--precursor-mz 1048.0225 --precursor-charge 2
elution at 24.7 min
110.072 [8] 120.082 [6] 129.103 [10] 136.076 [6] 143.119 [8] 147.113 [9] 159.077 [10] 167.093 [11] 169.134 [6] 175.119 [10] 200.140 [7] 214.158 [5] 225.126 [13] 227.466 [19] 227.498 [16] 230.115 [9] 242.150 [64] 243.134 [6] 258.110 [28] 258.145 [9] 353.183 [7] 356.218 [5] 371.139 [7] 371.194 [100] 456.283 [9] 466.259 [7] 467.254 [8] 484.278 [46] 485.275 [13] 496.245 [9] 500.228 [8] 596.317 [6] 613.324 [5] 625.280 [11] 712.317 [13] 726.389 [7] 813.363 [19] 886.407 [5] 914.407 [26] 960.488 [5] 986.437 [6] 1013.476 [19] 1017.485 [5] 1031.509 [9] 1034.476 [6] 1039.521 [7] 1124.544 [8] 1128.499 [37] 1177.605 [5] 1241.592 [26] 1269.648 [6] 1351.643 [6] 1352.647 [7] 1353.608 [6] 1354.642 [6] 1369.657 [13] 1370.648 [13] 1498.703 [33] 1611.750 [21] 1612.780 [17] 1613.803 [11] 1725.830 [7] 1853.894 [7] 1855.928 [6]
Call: IQEIIEQLDVTTSEYE(cam)K (0.35) or IQEIIEQLDVTTSE(cam)YEK (0.30) or another sequence or form (0.35)
The site of the modification is ambiguous.
Neutral mass: 2094.030 Da
Peak labels (top candidate): y1-18 129.103 | immonium Y 136.076 | y1 147.113 | a2 214.158 | b2-17 225.126 | internal QE-28 230.115 | b2 242.150 | internal EI 243.134 | internal QE 258.110 | b3-18 353.183 | internal EII 356.218 | b3 371.194 | a4 456.283 | b4-18 466.259 | b4-17 467.254 | b4 484.278 | y3 496.245 | y4 625.280 | y5 712.317 | b6 726.389 | y6 813.363 | y7 914.407 | y8 1013.476 | parent-17^2+ 1039.521 | y9 1128.499 | y10 1241.592 | y11-18 1351.643 | y11-17 1352.647 | y11 1369.657 | y12 1498.703 | y13 1611.750 | y15 1853.894

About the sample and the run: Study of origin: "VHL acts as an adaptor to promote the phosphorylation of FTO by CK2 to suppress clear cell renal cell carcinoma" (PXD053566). Material from Homo sapiens was analysed. Peptides separated by nano-LC and analysed on a Q Exactive HF-X with nanospray ESI; full scan m/z 350-1500 at 60000 resolution, top-40 HCD MS/MS at 15000 resolution, NCE 27%. Proteins were proteolysed with trypsin. The method of fragmentation was HCD.